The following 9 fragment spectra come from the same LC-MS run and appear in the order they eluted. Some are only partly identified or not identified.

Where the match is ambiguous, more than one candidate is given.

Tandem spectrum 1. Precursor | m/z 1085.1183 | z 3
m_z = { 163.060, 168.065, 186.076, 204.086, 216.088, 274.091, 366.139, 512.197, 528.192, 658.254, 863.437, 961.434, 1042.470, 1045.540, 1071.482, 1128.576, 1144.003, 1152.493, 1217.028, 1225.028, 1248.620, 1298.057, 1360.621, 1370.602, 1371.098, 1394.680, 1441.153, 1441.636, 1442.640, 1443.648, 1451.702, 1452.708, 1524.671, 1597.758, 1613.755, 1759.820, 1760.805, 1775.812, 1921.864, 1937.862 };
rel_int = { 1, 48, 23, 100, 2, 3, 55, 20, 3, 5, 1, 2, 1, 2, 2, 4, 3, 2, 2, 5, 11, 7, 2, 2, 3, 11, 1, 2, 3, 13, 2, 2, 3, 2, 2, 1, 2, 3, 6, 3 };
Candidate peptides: no reliable match

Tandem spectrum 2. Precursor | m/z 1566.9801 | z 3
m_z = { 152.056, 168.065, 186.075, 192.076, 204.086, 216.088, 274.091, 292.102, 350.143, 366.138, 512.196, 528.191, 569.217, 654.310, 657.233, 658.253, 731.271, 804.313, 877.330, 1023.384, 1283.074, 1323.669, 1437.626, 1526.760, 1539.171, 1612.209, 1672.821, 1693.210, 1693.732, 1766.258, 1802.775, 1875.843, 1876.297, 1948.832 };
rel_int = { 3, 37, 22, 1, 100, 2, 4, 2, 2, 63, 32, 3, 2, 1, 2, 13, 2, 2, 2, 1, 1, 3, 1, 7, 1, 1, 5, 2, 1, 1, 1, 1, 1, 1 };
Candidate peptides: unidentified

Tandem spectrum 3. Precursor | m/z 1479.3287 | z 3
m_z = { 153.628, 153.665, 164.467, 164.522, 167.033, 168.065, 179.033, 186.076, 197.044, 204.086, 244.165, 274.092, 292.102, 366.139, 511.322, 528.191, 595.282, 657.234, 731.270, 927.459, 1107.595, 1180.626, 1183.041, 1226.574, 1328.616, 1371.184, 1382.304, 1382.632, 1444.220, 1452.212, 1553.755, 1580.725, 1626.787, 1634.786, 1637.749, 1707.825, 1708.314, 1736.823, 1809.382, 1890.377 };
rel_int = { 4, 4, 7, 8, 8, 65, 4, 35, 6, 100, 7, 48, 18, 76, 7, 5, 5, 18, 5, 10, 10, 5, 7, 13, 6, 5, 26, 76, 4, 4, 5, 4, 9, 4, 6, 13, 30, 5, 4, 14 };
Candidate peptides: no reliable match

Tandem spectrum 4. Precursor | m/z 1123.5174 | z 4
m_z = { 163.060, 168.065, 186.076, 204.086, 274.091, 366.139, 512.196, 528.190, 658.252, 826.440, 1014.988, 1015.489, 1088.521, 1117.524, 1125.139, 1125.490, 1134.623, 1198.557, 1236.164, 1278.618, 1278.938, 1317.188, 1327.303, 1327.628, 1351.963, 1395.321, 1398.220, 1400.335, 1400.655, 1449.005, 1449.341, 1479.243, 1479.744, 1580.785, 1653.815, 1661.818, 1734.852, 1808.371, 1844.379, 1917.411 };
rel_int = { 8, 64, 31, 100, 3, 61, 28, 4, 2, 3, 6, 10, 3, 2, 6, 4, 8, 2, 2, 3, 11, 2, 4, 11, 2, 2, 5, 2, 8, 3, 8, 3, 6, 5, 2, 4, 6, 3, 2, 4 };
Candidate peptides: not identified

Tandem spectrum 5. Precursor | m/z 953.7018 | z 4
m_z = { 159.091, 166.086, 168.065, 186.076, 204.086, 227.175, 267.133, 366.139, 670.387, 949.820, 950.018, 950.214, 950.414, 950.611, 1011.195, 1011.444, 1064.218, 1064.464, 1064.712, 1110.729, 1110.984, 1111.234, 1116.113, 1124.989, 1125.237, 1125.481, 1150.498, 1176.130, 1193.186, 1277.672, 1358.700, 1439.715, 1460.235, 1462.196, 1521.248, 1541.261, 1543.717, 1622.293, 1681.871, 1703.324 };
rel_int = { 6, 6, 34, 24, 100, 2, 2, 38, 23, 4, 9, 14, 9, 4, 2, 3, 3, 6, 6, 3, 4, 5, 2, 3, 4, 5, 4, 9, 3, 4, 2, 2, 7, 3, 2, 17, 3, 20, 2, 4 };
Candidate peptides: not identified

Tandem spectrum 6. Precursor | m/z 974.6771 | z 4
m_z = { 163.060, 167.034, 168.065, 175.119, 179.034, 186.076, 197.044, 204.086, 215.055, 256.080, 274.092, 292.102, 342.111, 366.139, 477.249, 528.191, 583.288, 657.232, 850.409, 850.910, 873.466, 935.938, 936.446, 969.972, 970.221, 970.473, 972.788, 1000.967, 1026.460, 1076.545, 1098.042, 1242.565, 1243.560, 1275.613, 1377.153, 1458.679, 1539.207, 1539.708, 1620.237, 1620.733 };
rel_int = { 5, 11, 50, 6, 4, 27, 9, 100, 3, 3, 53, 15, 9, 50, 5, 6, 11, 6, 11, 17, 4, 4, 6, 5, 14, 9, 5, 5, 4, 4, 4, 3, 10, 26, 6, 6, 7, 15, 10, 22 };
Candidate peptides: none found

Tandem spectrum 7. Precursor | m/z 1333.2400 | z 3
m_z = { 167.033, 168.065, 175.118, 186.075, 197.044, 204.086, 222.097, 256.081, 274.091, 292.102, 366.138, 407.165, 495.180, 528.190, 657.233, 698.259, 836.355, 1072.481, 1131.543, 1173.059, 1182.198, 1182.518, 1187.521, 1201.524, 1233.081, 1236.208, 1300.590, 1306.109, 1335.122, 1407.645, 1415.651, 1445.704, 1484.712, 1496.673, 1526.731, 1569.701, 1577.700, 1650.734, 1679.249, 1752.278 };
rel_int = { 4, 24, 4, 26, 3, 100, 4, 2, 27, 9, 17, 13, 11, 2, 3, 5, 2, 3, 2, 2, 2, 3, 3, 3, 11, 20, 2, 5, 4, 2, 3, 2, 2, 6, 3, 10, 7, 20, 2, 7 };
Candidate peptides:
  TN[Glycan:HexNAc4Hex3Fuc1NeuAc1]STFVQALVEHVKEEC[Carbamidomethyl]DR, very likely
Ions assigned: 204.086 -> HexNAc oxonium, 274.091 -> NeuAc-H2O oxonium, 186.075 -> HexNAc-H2O oxonium, 168.065 -> HexNAc-2H2O oxonium, 366.138 -> HexHexNAc oxonium, 1233.081 -> Y1++, 292.102 -> NeuAc oxonium, 1577.700 -> Y5++, 1496.673 -> Y4++, 1306.109 -> Y1+Fuc++, 175.118 -> y1+, 1415.651 -> Y3++, 1072.481 -> y8+, 657.233 -> HexHexNAcNeuAc oxonium, 1201.524 -> y9+, 836.355 -> y6+, 1407.645 -> Y2+Fuc++, 1300.590 -> y10+, 528.190 -> Hex2HexNAc oxonium, 1484.712 -> y12+, 1131.543 -> Y0++

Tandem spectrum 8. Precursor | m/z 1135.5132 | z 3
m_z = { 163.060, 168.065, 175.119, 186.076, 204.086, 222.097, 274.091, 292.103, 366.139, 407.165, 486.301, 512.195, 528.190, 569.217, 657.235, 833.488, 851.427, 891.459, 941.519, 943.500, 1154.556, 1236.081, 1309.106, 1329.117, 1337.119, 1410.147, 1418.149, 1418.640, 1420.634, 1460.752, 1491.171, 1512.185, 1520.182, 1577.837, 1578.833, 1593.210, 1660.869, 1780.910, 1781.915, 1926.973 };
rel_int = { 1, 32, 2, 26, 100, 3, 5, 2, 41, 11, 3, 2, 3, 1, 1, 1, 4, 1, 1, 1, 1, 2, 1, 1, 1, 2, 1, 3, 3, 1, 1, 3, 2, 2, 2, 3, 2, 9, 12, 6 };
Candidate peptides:
  MIENGSLSFLPTLR plus an N-glycan near 1826 Da; its composition is open, taking the precursor as the M+1 isotope peak, very likely
Ions assigned: 204.086 -> HexNAc oxonium, 366.139 -> HexHexNAc oxonium, 168.065 -> HexNAc-2H2O oxonium, 186.076 -> HexNAc-H2O oxonium, 1781.915 -> Y1+ isotope, 1780.910 -> Y1+, 528.190 -> Hex2HexNAc oxonium, 486.301 -> y4+, 1578.833 -> Y0+ isotope, 175.119 -> y1+, 1577.837 -> Y0+, 833.488 -> y7+, 1154.556 -> Y4++

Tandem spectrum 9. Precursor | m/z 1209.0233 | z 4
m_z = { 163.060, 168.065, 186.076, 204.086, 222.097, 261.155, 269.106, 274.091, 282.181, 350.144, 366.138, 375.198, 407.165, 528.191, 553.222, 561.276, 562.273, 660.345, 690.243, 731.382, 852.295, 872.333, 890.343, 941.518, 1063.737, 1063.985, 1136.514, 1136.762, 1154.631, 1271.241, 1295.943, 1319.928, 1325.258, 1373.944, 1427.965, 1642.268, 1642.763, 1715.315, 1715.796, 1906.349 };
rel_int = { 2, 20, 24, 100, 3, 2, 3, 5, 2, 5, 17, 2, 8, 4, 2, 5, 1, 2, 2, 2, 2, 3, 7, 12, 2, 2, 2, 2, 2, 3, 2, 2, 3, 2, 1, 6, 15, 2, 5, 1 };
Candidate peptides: unassigned

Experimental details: Protease used: trypsin. Precursor fragmentation: HCD.